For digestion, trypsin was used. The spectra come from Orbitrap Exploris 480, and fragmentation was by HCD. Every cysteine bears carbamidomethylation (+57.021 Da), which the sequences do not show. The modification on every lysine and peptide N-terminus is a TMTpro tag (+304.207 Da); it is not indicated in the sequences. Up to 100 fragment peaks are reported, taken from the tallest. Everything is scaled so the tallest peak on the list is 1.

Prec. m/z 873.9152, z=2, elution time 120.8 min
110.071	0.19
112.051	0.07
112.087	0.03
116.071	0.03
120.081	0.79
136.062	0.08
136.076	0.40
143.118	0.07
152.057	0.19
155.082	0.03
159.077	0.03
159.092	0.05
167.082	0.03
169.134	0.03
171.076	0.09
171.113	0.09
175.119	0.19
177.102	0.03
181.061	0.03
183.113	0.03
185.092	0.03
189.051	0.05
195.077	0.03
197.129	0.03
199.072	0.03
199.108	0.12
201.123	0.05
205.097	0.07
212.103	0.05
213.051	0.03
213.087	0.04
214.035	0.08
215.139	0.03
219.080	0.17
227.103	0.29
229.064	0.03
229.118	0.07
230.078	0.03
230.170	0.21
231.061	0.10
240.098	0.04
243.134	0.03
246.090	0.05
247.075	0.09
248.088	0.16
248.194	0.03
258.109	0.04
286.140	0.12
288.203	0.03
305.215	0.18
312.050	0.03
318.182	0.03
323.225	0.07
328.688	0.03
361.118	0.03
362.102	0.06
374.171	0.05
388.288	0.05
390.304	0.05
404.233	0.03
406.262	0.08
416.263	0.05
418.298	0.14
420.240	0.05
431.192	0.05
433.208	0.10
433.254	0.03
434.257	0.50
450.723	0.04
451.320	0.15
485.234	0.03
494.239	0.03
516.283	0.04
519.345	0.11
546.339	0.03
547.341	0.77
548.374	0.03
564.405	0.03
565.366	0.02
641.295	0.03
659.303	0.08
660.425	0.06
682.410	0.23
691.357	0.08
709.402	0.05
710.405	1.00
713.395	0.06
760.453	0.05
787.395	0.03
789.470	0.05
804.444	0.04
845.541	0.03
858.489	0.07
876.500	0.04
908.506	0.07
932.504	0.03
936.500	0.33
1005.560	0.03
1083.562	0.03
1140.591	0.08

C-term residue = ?
D (aspartate).

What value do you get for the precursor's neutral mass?
The m/z less the proton mass (1.00728), all multiplied by 2, is 1745.816 Da.

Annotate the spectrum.
y2 = 248.088 | b1 = 434.257 | b2 = 547.341 | b3 = 710.405 | b5 = 936.500 | b6 = 1083.562 | b7 = 1140.591 | y2-H2O = 230.078 | y2-NH3 = 231.061 | y3-H2O = 361.118 | y3-NH3 = 362.102 | a1 = 406.262 | a2 = 519.345 | a3 = 682.410 | a5 = 908.506 | int(GL-CO) = 143.118 | int(GL) = 171.113 | int(FG-CO) = 177.102 | int(PE-CO) = 199.108 | int(LD-CO) = 201.123 | int(FG) = 205.097 | int(DM-CO) = 219.080 | int(PE) = 227.103 | int(LD) = 229.118 | int(MN) = 246.090 | int(DM) = 247.075 | int(GLD) = 286.140 | int(FGL) = 318.182 | int(PEF) = 374.171 | int(PEFG) = 431.192 | int(FGLD) = 433.208 | int(PEFGLD) = 659.303 | F immonium = 120.081 | Y immonium = 136.076 | whole tag = 305.215

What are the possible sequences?
ELYPEFGLDMND (very strong)